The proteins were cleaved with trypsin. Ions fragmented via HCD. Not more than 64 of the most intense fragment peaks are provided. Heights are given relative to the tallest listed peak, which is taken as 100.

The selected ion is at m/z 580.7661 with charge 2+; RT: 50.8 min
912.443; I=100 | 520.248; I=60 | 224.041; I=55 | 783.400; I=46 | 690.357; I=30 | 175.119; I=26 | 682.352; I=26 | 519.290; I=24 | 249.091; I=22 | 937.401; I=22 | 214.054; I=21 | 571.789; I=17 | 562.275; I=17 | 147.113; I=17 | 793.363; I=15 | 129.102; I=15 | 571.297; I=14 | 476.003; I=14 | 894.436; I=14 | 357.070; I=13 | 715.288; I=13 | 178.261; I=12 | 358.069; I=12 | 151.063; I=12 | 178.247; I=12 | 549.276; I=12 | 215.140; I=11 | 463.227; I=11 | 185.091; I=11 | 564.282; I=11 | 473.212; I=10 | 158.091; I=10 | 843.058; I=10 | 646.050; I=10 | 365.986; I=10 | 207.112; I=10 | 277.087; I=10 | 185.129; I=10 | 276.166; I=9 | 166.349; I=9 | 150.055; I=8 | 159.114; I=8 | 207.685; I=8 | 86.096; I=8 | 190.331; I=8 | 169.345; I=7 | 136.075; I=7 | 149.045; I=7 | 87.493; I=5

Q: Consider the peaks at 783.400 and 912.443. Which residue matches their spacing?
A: Measured gap 129.043 versus residue mass 129.043: a match to glutamate (E).

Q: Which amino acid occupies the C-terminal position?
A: Arginine, i.e. R.

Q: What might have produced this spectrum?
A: TM[Oxidation]ETYSGVTR (prob. 99%)

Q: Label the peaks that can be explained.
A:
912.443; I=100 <y8> | 520.248; I=60 <?> | 224.041; I=55 <?> | 783.400; I=46 <y7> | 690.357; I=30 <?> | 175.119; I=26 <y1> | 682.352; I=26 <y6> | 519.290; I=24 <y5> | 249.091; I=22 <b2> | 937.401; I=22 <?> | 214.054; I=21 <?> | 571.789; I=17 <?> | 562.275; I=17 <?> | 147.113; I=17 <?> | 793.363; I=15 <?> | 129.102; I=15 <?> | 571.297; I=14 <?> | 476.003; I=14 <?> | 894.436; I=14 <y8-H2O> | 357.070; I=13 <?> | 715.288; I=13 <?> | 178.261; I=12 <?> | 358.069; I=12 <?> | 151.063; I=12 <?> | 178.247; I=12 <?> | 549.276; I=12 <?> | 215.140; I=11 <?> | 463.227; I=11 <?> | 185.091; I=11 <b2-CH4SO> | 564.282; I=11 <?> | 473.212; I=10 <?> | 158.091; I=10 <y1-NH3> | 843.058; I=10 <?> | 646.050; I=10 <?> | 365.986; I=10 <?> | 207.112; I=10 <?> | 277.087; I=10 <?> | 185.129; I=10 <?> | 276.166; I=9 <y2> | 166.349; I=9 <?> | 150.055; I=8 <?> | 159.114; I=8 <?> | 207.685; I=8 <?> | 86.096; I=8 <?> | 190.331; I=8 <?> | 169.345; I=7 <?> | 136.075; I=7 <imm. Y> | 149.045; I=7 <?> | 87.493; I=5 <?>

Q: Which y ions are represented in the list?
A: y1, y2, y5, y6, y7 and y8.

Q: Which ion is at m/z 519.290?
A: The signal at m/z 519.290 is annotated y5: the last 5 residues (SGVTR), charge 1+.

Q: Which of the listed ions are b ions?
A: b2.

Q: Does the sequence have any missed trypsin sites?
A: No.